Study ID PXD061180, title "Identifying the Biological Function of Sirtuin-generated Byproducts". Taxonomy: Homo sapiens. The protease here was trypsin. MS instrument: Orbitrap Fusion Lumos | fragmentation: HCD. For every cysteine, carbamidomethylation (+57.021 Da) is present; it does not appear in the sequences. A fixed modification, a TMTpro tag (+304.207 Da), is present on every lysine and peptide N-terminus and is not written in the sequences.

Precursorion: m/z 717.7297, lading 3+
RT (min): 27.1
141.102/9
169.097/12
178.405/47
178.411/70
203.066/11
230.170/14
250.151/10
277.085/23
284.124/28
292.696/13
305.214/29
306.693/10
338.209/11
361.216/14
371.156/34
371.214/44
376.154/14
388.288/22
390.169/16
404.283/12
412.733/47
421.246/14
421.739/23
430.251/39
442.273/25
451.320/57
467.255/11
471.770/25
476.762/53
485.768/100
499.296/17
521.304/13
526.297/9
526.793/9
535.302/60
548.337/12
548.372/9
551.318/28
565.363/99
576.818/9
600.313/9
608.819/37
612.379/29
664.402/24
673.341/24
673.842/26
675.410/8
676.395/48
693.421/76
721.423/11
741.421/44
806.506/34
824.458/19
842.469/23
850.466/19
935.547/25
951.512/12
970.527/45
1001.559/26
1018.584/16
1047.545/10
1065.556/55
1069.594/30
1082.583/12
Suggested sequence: HGLETQVM[+15.9949]ELQNK
P(correct): 99%
Formula: C80[13C]14H157N21[15N]4O29S | Calculated monoisotopic mass: 2150.1651 Da | Precursor error: +1.0 ppm | Intensity explained: 68% | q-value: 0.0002 | Observed mass: 2150.167 Da
Identified fragments:
  451.320 y1
  565.363 y2
  693.421 y3
  806.506 y4
  935.547 y5
  1082.583 y6
  442.273 b1
  499.296 b2
  250.151 b2^2+
  612.379 b3
  306.693 b3^2+
  741.421 b4
  371.214 b4^2+
  842.469 b5
  421.739 b5^2+
  970.527 b6
  485.768 b6^2+
  1069.594 b7
  535.302 b7^2+
  608.819 b8^2+
  673.341 b9^2+
  548.337 y2-NH3
  675.410 y3-H2O
  676.395 y3-NH3
  1018.584 y6-CH4SO
  1065.556 y6-NH3
  824.458 b5-H2O
  412.733 b5-H2O^2+
  476.762 b6-H2O^2+
  526.297 b7-H2O^2+
  526.793 b7-NH3^2+
  277.085 int. M[+15.9949]E
  376.154 int. VM[+15.9949]E
  390.169 int. M[+15.9949]EL
  305.214 intact tag
  673.842 b9^2+ iso1